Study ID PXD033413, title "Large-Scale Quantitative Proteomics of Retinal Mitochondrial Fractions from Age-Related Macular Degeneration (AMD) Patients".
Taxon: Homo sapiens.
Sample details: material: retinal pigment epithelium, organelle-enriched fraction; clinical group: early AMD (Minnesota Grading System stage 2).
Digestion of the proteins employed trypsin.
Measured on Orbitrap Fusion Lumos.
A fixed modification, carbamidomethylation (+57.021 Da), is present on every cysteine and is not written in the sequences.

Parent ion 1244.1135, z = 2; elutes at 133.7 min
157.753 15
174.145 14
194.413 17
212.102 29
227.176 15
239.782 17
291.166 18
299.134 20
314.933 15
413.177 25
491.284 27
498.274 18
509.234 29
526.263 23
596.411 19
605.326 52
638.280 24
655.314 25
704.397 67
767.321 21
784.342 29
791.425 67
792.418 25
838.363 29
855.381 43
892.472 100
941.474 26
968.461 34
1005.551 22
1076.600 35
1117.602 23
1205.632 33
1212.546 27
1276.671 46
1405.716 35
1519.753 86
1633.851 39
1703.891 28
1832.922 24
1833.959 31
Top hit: PNSNLEEAINEAEAITSVNSLGSK - 0.98
Modifications: none; Monoisotopic mass: 2486.2136 Da; Mass error: -0.5 ppm; Matched intensity: 76%; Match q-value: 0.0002; Measured neutral mass: 2486.212 Da; Peptide ends: one end was not made by the enzyme
Assigned peaks:
b(2)+ 212.10
y(3)+ 291.17
b(3)+ 299.13
b(4)+ 413.18
y(5)+ 491.28
b(5)-NH3+ 509.23
b(5)+ 526.26
y(6)+ 605.33
b(6)-NH3+ 638.28
b(6)+ 655.31
y(7)+ 704.40
b(7)-NH3+ 767.32
b(7)+ 784.34
y(8)+ 791.43
b(8)-NH3+ 838.36
b(8)+ 855.38
y(9)+ 892.47
b(9)+ 968.46
y(10)+ 1005.55
y(11)+ 1076.60
y(12)+ 1205.63
y(13)+ 1276.67
y(14)+ 1405.72
y(15)+ 1519.75
y(17)+ 1703.89
y(18)+ 1832.92